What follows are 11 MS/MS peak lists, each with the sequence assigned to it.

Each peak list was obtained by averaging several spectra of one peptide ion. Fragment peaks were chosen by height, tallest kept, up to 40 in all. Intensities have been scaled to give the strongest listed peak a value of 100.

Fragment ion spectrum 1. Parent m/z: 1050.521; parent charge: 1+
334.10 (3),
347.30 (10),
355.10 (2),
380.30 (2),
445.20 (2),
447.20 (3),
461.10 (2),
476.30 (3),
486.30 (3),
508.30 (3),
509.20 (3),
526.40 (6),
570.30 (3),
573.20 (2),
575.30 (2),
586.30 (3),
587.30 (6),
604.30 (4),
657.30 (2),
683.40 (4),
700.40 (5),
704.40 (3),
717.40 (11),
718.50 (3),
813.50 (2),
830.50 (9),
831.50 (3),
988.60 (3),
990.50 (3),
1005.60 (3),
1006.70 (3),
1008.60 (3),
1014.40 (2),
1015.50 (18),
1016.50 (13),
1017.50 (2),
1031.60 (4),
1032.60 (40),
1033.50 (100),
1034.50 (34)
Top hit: GYILQEDGR
ID confidence: 0.99
PTMs: none
Cleavages seen: 3 of 8
Annotated peaks:
347.30 → y3
717.40 → y6
830.50 → y7
1032.60 → parent-H2O
1033.50 → parent-NH3
718.50 → y6 M+1
831.50 → y7 M+1

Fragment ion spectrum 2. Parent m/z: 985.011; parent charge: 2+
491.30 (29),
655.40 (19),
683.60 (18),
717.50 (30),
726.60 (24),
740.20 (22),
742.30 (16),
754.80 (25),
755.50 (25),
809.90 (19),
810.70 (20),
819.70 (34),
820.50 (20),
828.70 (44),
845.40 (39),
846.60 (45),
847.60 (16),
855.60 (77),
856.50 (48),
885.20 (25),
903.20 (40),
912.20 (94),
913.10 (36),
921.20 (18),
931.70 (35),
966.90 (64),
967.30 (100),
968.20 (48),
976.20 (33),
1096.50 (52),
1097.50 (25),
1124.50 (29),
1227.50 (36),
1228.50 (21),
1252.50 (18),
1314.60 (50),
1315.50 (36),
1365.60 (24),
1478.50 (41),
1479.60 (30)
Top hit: ISIFGHSMGGHGALIC[+57.0215]ALK
ID confidence: 0.99
PTMs: carbamidomethylation on C16
Cleavages seen: 11 of 18
Taxon: Rattus norvegicus
Annotated peaks:
491.30 → y4
717.50 → y6
845.40 → y8
1096.50 → y11
1227.50 → y12
1314.60 → y13
726.60 → y14 2+
754.80 → y15 2+
828.70 → y16 2+
885.20 → y17 2+
655.40 → b6
742.30 → b7
1124.50 → b11
1252.50 → b13
1365.60 → b14
683.60 → b14 2+
1478.50 → b15
976.20 → parent-H2O 2+
1097.50 → y11 M+1
1228.50 → y12 M+1
1315.50 → y13 M+1
1479.60 → b15 M+1

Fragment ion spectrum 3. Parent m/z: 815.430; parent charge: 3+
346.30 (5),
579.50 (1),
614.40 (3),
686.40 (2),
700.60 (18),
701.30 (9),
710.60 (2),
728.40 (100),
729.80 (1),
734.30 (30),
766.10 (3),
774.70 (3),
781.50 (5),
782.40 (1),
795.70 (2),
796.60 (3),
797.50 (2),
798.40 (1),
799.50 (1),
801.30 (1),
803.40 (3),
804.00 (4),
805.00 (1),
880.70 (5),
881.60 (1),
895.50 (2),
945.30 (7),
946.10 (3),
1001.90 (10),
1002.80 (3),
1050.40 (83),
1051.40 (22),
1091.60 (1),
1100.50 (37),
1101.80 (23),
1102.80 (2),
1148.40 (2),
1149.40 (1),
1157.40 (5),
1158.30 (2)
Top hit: MLTPLELVQFDIETAEPVRDK
ID confidence: 0.99
PTMs: none
Cleavages seen: 8 of 20
Taxon: Rattus norvegicus
Annotated peaks:
614.40 → y5
710.60 → y12 2+
774.70 → y13 2+
880.70 → y15 2+
945.30 → y16 2+
1001.90 → y17 2+
1050.40 → y18 2+
700.60 → y18 3+
1100.50 → y19 2+
734.30 → y19 3+
346.30 → b3
796.60 → y7-H2O
701.30 → b12 2+ or y12-H2O 2+

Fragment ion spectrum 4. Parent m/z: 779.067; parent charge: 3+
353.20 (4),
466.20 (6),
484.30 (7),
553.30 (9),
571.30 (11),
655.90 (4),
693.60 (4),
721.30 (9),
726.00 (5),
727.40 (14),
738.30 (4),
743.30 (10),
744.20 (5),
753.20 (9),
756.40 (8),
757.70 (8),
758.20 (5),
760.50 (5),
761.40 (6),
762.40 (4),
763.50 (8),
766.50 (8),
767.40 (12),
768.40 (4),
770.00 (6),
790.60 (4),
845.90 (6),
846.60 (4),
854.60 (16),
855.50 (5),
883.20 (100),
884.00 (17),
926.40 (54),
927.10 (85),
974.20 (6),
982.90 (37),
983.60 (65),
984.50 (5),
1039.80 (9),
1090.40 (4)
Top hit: GVTILSGQPAC[+57.0215]GLSLQPEGHWK
ID confidence: 0.90
PTMs: carbamidomethylation on C11
Cleavages seen: 8 of 21
Annotated peaks:
753.20 → y6
790.60 → y14 2+
854.60 → y15 2+
883.20 → y16 2+
926.40 → y17 2+
982.90 → y18 2+
1039.80 → y19 2+
727.40 → y20 3+
484.30 → b5
756.40 → b8
353.20 → b4-H2O
466.20 → b5-H2O
553.30 → b6-H2O
738.30 → b8-H2O
571.30 → b6 or b12 2+

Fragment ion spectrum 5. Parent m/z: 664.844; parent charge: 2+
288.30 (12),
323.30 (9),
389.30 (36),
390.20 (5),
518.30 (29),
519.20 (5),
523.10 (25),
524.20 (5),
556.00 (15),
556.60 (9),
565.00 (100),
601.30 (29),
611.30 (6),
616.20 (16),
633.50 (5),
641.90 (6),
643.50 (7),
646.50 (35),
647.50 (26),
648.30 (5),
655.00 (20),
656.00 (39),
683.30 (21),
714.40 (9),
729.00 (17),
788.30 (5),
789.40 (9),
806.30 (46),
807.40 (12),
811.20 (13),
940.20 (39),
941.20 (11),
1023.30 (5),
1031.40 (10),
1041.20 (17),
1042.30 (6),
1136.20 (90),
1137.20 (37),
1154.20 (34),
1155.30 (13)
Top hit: IAGPETNQETLR
ID confidence: 0.90
PTMs: none
Cleavages seen: 4 of 11
Annotated peaks:
288.30 → y2
389.30 → y3
518.30 → y4
646.50 → y5
683.30 → b7
811.20 → b8
940.20 → b9
1023.30 → b10-H2O
656.00 → parent-H2O 2+
390.20 → y3 M+1
519.20 → y4 M+1
941.20 → b9 M+1

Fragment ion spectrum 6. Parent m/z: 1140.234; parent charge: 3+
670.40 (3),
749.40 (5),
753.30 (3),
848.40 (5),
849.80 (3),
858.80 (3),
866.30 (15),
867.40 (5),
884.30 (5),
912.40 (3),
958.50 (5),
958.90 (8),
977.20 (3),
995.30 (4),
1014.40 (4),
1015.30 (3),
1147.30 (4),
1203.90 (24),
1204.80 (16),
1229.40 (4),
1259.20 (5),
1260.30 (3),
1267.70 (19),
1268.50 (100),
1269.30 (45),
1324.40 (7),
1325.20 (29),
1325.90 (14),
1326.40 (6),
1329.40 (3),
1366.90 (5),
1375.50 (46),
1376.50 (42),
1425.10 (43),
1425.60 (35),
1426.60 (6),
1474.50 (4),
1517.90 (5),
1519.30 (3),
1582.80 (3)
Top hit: GVVESVVTIEDDFITVVQTTTDEGELGSHSVR
ID confidence: 0.90
PTMs: none
Cleavages seen: 6 of 31
Taxon: Rattus norvegicus
Annotated peaks:
958.50 → y18 2+
1203.90 → y22 2+
1375.50 → y25 2+
1425.10 → y26 2+
1474.50 → y27 2+
1517.90 → y28 2+
670.40 → b7
866.30 → y8-H2O or b9-H2O
1267.70 → y23 2+ or b24 2+

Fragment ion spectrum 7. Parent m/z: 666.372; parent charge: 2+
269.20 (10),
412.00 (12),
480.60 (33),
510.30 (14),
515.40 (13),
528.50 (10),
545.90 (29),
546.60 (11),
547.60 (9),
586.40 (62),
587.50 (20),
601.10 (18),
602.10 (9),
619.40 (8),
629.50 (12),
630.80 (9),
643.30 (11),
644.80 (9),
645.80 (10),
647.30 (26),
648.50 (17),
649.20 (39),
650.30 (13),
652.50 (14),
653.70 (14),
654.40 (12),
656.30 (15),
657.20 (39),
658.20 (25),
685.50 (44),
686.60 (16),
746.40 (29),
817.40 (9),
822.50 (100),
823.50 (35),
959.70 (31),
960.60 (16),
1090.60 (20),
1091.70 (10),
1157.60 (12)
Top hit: LQMHHVAQVLR
ID confidence: 0.99
PTMs: none
Cleavages seen: 7 of 10
Taxon: Rattus norvegicus
Annotated peaks:
515.40 → y4
586.40 → y5
685.50 → y6
822.50 → y7
412.00 → y7 2+
959.70 → y8
480.60 → y8 2+
1090.60 → y9
545.90 → y9 2+
510.30 → b4
647.30 → b5
746.40 → b6
817.40 → b7
1157.60 → b10
657.20 → parent-H2O 2+
587.50 → y5 M+1
686.60 → y6 M+1
823.50 → y7 M+1
960.60 → y8 M+1
1091.70 → y9 M+1

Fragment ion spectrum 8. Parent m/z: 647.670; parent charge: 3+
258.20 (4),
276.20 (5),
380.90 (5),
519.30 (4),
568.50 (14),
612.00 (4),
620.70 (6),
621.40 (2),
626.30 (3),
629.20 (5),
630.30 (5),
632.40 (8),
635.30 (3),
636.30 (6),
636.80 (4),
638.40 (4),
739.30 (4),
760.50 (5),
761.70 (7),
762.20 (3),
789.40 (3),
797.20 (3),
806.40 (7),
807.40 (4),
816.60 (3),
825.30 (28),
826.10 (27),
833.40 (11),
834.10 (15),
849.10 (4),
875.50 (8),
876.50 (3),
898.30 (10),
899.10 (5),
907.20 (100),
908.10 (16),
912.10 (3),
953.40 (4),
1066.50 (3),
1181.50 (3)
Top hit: KYGASIGEFIDKLNEEK
ID confidence: 0.99
PTMs: none
Cleavages seen: 9 of 16
Taxon: Rattus norvegicus
Annotated peaks:
276.20 → y2
519.30 → y4
632.40 → y5
760.50 → y6
380.90 → y6 2+
875.50 → y7
568.50 → y9 2+
797.20 → y14 2+
907.20 → y16 2+
806.40 → b8
953.40 → b9
1066.50 → b10
1181.50 → b11
833.40 → b15 2+
258.20 → y2-H2O
816.60 → y15-H2O 2+
789.40 → b8-NH3
825.30 → y15 2+ or b15-NH3 2+
898.30 → b16 2+ or y16-H2O 2+
807.40 → b8 M+1
876.50 → y7 M+1

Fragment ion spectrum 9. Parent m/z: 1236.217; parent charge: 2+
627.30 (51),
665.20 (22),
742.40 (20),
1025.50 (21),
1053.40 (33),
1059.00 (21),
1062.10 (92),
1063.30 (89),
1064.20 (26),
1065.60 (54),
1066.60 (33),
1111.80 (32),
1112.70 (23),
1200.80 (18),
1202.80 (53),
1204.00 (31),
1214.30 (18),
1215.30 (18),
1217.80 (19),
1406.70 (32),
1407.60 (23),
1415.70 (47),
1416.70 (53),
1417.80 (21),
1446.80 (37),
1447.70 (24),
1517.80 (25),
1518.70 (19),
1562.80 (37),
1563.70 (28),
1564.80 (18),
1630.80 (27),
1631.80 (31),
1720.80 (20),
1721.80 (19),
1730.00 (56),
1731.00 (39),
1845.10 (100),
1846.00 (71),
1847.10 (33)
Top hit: ILELLTLIRPNAVALVDAFDFK
ID confidence: 0.90
PTMs: none
Cleavages seen: 8 of 21
Taxon: Rattus norvegicus
Annotated peaks:
627.30 → y5
742.40 → y6
1025.50 → y9
1406.70 → y13
1562.80 → y14
1059.00 → y19 2+
1065.60 → b9
1446.80 → b13
1517.80 → b14
1630.80 → b15
1730.00 → b16
1845.10 → b17
665.20 → b6-H2O
1066.60 → b9 M+1
1407.60 → y13 M+1
1447.70 → b13 M+1
1518.70 → b14 M+1
1563.70 → y14 M+1
1631.80 → b15 M+1
1731.00 → b16 M+1
1846.00 → b17 M+1

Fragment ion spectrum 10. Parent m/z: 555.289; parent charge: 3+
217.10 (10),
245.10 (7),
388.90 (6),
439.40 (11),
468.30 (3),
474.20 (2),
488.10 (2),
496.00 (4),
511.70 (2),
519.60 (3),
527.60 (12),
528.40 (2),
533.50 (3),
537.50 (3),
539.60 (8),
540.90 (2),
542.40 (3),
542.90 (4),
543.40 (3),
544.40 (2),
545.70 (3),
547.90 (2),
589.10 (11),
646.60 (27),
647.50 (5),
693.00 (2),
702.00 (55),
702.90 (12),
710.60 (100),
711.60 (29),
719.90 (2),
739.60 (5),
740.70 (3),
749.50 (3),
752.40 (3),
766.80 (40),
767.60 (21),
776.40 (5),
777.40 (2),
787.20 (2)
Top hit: MLQDWITPEKFQK
ID confidence: 0.99
PTMs: none
Cleavages seen: 7 of 12
Taxon: Rattus norvegicus
Annotated peaks:
776.40 → y6
388.90 → y6 2+
439.40 → y7 2+
496.00 → y8 2+
589.10 → y9 2+
646.60 → y10 2+
710.60 → y11 2+
766.80 → y12 2+
245.10 → b2
217.10 → a2
777.40 → y6 M+1

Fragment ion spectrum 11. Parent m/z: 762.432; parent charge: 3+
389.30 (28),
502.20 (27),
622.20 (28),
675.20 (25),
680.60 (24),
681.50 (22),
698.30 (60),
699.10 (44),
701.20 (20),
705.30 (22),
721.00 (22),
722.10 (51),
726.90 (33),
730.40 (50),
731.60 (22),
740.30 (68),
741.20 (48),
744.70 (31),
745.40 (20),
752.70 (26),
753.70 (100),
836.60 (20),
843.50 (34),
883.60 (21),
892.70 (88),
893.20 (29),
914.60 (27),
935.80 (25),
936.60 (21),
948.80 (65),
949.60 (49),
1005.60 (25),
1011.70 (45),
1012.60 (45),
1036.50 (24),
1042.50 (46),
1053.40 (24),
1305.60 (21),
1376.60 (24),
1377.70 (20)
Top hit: LTVTSPVLM[+15.9949]WVQALDLILEK
ID confidence: 0.90
PTMs: oxidation on M9
Cleavages seen: 9 of 19
Taxon: Rattus norvegicus
Annotated peaks:
389.30 → y3
730.40 → y6
843.50 → y7
914.60 → y8
1042.50 → y9
935.80 → y16 2+
1036.50 → y18 2+
698.30 → b7
622.20 → b11 2+
722.10 → b13 2+
948.80 → b17 2+
1005.60 → b18 2+
502.20 → y4 or b5
883.60 → b16-H2O 2+ or y15-H2O 2+
892.70 → y15 2+ or b16 2+
731.60 → y6 M+1

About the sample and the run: The sample originates from Rattus norvegicus. Dissociation method: CID. Expect fragment mass errors of up to 0.5 m/z.